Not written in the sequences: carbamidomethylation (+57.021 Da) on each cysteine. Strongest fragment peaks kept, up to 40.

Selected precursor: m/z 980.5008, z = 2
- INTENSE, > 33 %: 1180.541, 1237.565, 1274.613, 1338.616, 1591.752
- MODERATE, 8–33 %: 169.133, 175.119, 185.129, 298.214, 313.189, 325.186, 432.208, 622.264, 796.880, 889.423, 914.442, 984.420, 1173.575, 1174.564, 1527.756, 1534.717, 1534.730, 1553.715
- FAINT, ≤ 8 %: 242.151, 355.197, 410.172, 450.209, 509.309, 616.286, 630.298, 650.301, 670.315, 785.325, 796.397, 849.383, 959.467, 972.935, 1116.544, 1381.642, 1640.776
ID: IALAGPVTGPVAQYGDM[+15.9949]QR, probability 99%
Mods: oxidation on M17 | Calculated monoisotopic mass: 1958.9884 Da | Precursor error: -0.7 ppm | Cleavages seen: 12 of 18 | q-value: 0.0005 | Protein: Leucine-, isoleucine-, valine-, threonine-, and alanine-binding protein (braC, P21175) | Precursor neutral mass: 1958.987 Da | Order not shown by the fragments: I1-A2, P6-V7, P10-V11, A12-Q13, G15-D16, M17-Q18
Assignments: 175.119: y1; 450.209: y3; 622.264: y5; 785.325: y6; 984.420: y8; 1180.541: y10; 1237.565: y11; 1338.616: y12; 1534.730: y14; 1591.752: y15; 185.129: b2; 298.214: b3; 849.383: y7-CH4SO; 1116.544: y10-CH4SO; 1274.613: y12-CH4SO; 1527.756: y15-CH4SO; 242.151: LAG internal; 313.189: ALAG internal; 325.186: AGPV internal; 355.197: GPVT internal

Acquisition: The sample analysed here came from Pseudomonas aeruginosa BWHPSA046. Sample conditions: strain: PAO1; material: total cell lysate; extract: streptavidin enrichment of desthiobiotin-clicked proteins. Enzyme used for proteolysis: trypsin. What were the spectra measured on? Q Exactive Plus. The software merged each recognised isotope cluster into one peak at charge 1.